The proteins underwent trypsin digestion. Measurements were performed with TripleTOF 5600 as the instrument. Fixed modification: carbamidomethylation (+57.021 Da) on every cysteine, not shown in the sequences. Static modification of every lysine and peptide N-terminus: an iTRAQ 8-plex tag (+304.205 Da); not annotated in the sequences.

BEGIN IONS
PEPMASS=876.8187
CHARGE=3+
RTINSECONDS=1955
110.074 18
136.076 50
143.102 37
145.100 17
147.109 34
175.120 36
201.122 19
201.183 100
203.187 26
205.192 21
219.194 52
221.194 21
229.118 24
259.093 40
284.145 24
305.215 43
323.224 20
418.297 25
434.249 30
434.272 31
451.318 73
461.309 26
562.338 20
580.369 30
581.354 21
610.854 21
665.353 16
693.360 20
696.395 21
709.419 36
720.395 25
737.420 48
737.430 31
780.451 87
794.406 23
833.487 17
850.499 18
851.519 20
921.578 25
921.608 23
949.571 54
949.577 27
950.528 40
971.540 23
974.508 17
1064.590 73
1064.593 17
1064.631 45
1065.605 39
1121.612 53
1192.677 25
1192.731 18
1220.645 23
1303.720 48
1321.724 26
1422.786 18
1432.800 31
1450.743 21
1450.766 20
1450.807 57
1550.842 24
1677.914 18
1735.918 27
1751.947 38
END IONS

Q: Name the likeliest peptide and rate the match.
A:
1. RFEIVN[Deamidated]GVTEVEGIAEEK 0.99

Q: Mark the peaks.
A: 780.451 = y4; 451.318 = y1; 1121.612 = b7; 1303.720 = b9-18; 737.420 = b3; 950.528 = y6; 709.419 = a3; 1432.800 = b10-18; 580.369 = y2; 949.577 = b5; 1735.918 = b13; 1321.724 = b9; 461.309 = b1; 921.578 = a5; 720.395 = b3-17; 610.854 = b8(2+); 562.338 = y2-18; 1450.766 = b10; 850.499 = b4; 1422.786 = a10; 1064.593 = b6; 833.487 = b4-17

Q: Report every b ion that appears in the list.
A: b1, b3, b4, b5, b6, b7, b8, b9, b10 and b13.

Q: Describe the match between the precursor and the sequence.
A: The m/z calculates to 876.8162, so the error is +2.9 ppm.

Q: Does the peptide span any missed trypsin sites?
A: The number of missed sites is 1: after R1.